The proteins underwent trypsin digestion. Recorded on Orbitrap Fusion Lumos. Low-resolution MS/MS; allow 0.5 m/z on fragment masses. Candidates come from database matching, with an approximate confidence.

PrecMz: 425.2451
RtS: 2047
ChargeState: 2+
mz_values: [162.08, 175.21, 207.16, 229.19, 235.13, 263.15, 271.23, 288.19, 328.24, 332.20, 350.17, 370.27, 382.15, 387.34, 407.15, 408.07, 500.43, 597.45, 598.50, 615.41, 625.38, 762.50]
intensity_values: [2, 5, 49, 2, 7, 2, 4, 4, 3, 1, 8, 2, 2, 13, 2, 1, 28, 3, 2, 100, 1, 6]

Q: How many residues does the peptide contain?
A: Number of residues: 7.

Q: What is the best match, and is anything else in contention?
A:
1. SFDLVLR: very strong

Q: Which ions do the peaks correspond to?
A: 175.21 -> y1, 207.16 -> a2, 235.13 -> b2, 271.23 -> y2-NH3, 288.19 -> y2, 332.20 -> b3-H2O, 350.17 -> b3, 387.34 -> y3, 500.43 -> y4, 597.45 -> y5-H2O, 615.41 -> y5, 762.50 -> y6

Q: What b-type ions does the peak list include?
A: b2 and b3.

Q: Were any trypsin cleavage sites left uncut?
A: None present.

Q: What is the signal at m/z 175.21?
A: m/z 175.21, ion y1, the last residue (R), charge 1+.